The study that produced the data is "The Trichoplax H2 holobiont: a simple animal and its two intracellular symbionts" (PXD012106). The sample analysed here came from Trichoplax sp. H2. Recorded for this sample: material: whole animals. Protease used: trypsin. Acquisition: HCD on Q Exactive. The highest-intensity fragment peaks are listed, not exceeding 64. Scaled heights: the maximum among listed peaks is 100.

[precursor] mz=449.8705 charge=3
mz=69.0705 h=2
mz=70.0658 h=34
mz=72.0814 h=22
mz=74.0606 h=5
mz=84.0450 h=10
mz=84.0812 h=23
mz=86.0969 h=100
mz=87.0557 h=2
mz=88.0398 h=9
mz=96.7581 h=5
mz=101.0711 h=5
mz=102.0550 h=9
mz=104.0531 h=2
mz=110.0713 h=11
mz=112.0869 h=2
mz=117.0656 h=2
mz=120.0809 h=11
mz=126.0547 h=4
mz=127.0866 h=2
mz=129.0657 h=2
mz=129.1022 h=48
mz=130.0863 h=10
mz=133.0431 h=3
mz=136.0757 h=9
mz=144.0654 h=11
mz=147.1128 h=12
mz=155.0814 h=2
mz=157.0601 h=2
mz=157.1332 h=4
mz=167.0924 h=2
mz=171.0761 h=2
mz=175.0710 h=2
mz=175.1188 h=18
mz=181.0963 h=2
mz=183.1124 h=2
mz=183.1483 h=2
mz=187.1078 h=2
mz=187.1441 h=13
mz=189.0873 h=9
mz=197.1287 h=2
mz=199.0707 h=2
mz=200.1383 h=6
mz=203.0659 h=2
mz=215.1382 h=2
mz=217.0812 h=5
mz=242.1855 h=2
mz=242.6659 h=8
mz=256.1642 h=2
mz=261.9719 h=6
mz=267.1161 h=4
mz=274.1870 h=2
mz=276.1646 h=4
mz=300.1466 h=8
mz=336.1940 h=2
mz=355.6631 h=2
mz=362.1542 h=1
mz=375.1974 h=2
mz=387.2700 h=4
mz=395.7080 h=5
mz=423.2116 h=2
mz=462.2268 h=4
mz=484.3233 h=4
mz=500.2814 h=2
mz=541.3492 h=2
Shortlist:
1) DSC[+57.0215]QGDSGGPLVR, very strong
Modifications: carbamidomethylation on C3
Theoretical neutral mass: 1346.5885 Da
Intensity explained: 46%
Backbone bonds with an ion: 6 of 12
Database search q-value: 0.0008
Precursor neutral mass: 1346.590 Da
Order not fixed by the main ion series: D1-S2, C3-G8
Annotated peaks:
70.0658 imm. P
72.0814 imm. V
84.0450 imm. Q-NH3
86.0969 imm. L/I
88.0398 a1
101.0711 imm. Q
112.0869 imm. R-NH3
127.0866 internal GP-CO
133.0431 imm. C(cam)
155.0814 internal GP
175.0710 a2
175.1188 y1
203.0659 b2
242.6659 y4++
274.1870 y2
387.2700 y3
484.3233 y4
541.3492 y5